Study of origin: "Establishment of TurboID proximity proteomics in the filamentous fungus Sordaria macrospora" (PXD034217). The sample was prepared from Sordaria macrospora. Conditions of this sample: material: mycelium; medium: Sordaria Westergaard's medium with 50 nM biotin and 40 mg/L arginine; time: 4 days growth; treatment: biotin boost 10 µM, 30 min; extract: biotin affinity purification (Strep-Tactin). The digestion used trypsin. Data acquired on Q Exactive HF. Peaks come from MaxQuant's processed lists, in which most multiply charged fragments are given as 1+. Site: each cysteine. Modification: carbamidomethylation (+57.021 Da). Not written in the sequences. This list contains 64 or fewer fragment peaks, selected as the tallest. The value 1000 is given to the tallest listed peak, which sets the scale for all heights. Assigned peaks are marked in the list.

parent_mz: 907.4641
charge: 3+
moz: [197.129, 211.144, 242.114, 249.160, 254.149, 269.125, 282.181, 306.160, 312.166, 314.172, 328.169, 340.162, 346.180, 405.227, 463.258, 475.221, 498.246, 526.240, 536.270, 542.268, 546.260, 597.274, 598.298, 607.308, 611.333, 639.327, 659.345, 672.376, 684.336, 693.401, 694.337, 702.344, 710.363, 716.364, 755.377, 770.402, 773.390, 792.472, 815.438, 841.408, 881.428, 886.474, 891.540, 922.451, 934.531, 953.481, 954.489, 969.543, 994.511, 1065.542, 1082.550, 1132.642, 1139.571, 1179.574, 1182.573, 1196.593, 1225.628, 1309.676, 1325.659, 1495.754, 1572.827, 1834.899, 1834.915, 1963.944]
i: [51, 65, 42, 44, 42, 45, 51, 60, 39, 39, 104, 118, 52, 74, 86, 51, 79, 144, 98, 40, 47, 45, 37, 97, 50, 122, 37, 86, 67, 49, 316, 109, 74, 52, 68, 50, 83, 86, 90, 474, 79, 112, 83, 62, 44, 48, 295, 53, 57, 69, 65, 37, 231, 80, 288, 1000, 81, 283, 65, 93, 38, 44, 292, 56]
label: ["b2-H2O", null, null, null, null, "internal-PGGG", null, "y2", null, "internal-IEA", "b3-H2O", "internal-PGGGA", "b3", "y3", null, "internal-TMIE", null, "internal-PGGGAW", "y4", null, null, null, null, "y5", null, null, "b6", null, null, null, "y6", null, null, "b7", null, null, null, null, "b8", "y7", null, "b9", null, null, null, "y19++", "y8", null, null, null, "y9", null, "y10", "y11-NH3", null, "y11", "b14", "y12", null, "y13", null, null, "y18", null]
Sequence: ITMIEAGVAPGGGAWLGGQLFSAMVMR
Confidence in the match: very strong, 99%
PTMs: none
Formula: C121H194N32O33S3
Calculated monoisotopic mass: 2719.3648 Da
Mass error: +2.1 ppm
Bonds covered: 17 of 26
Species: Sordaria macrospora
Observed mass: 2719.370 Da
Order not shown by the fragments: I1-M3, I4-A6, P10-A14, M26-R27